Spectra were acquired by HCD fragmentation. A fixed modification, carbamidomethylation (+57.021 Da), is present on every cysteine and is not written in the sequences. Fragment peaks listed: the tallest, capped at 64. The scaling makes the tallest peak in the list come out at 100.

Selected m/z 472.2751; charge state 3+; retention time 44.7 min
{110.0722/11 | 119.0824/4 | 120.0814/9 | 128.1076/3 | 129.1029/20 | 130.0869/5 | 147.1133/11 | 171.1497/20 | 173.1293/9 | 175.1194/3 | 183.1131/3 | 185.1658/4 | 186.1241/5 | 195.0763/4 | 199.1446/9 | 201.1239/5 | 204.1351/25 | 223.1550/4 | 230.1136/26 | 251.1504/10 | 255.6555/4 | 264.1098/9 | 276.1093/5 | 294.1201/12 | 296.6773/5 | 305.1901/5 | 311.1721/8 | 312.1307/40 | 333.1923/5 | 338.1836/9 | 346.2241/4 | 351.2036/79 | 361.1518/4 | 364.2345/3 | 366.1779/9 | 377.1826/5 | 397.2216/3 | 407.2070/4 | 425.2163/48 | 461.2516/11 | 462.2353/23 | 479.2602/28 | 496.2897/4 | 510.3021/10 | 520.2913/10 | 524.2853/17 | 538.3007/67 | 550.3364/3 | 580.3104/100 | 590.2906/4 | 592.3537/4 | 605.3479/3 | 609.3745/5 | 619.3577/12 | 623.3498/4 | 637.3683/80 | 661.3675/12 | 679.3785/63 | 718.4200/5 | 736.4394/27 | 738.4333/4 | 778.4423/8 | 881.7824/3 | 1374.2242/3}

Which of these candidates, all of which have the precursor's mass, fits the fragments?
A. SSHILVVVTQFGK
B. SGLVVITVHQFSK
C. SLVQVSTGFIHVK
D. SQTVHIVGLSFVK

A, peptide SSHILVVVTQFGK.

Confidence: 99%
Fragment matches: 147.1133 -> y1; 204.1351 -> y2; 351.2036 -> y3; 479.2602 -> y4; 580.3104 -> y5; 679.3785 -> y6; 778.4423 -> y7; 312.1307 -> b3; 425.2163 -> b4; 538.3007 -> b5; 637.3683 -> b6; 736.4394 -> b7; 129.1029 -> y1-H2O; 130.0869 -> y1-NH3; 186.1241 -> y2-H2O; 333.1923 -> y3-H2O; 461.2516 -> y4-H2O; 462.2353 -> y4-NH3; 661.3675 -> y6-H2O; 294.1201 -> b3-H2O; 407.2070 -> b4-H2O; 520.2913 -> b5-H2O; 619.3577 -> b6-H2O; 718.4200 -> b7-H2O; 397.2216 -> a4; 510.3021 -> a5; 609.3745 -> a6; 171.1497 -> internal VV-CO; 173.1293 -> internal VT-CO; 183.1131 -> internal VT-H2O; 199.1446 -> internal VV; 201.1239 -> internal VT; 223.1550 -> internal HI-CO; 230.1136 -> internal TQ; 251.1504 -> internal HI; 338.1836 -> internal SHI; 364.2345 -> internal HIL; 377.1826 -> internal TQF; 110.0722 -> Imm-H; 120.0814 -> Imm-F